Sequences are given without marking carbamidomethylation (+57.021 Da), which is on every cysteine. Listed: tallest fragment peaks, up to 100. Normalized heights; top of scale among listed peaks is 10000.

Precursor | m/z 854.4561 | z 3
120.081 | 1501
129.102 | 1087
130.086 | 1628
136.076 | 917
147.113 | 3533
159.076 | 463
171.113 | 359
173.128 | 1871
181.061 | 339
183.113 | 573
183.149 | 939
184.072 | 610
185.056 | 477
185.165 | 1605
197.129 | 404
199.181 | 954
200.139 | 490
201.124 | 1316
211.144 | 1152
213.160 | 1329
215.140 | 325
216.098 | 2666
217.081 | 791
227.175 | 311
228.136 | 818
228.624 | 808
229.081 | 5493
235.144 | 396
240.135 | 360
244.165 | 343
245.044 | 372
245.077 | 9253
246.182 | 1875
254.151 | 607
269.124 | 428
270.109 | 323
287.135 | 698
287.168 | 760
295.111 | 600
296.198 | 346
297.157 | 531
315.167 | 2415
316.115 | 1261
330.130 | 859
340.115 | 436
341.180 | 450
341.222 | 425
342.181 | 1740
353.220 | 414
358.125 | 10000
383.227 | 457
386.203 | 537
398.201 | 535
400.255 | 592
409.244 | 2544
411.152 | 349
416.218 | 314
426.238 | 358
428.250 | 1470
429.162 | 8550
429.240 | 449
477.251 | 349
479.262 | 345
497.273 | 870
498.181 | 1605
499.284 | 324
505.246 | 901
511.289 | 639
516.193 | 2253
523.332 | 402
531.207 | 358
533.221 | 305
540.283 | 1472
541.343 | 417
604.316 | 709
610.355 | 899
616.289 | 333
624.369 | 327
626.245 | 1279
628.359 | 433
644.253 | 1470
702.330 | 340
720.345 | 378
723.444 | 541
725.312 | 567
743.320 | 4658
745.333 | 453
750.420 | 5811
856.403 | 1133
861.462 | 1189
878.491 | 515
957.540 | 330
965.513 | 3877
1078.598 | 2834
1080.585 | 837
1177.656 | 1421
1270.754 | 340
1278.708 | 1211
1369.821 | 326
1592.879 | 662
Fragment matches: 129.102 [y1-H2O], 130.086 [y1-NH3], 136.076 [imm. Y], 147.113 [y1], 159.076 [int AS], 171.113 [int LG], 173.128 [int TV-CO], 183.113 [int TV-H2O], 183.149 [int PL-CO], 185.165 [int VL-CO], 197.129 [int LT-H2O], 199.181 [int LL-CO], 200.139 [int QV-CO], 201.124 [int TV], 211.144 [int PL], 213.160 [int VL], 215.140 [int LT], 216.098 [int SQ], 217.081 [int DE-CO], 227.175 [int LL], 228.136 [int QV], 229.081 [b2], 245.077 [int DE], 246.182 [y2], 269.124 [int ASQ-H2O], 287.135 [int ASQ], 295.111 [int MY], 297.157 [int SQV-H2O], 315.167 [int SQV], 316.115 [int DEA], 330.130 [a3], 340.115 [b3-H2O], 358.125 [b3], 386.203 [int ASQV], 409.244 [y3], 411.152 [b4-H2O], 426.238 [int LSQP], 428.250 [int SQVL], 429.162 [b4], 498.181 [b5-H2O], 505.246 [int PLMY], 516.193 [b5], 540.283 [y4], 604.316 [int PLMYV], 626.245 [b6-H2O], 644.253 [b6], 725.312 [b7-H2O], 743.320 [b7], 750.420 [y6], 856.403 [b8], 861.462 [y7-NH3], 878.491 [y7], 965.513 [y8], 1078.598 [y9], 1177.656 [y10], 1278.708 [y11], 1592.879 [y15]
Assignment: (ac)-ADEASQVLLGSGLTVLSQPLMYVK
Probability: 0.99
Formula: C114H189N27O37S
Theoretical neutral mass: 2560.3458 Da
Precursor mass error: +0.2 ppm
Intensity explained: 83%
Cleavages seen: 18 of 23
Organism: Gallus gallus
Neutral mass: 2560.346 Da
Order not fixed by the main ion series: A1-D2, G10-L13, P19-L20

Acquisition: The biological material was derived from Gallus gallus. Conditions of this sample: material: enrichment culture cell pellet from caecal digesta; treatment: 13C-labelled myo-inositol, 1 mM; dose: 1 mM; time: 8 hour incubation; medium: anaerobic minimal medium, 39 °C. The digestion used trypsin. Spectra were acquired by HCD fragmentation; the instrument was Q Exactive HF.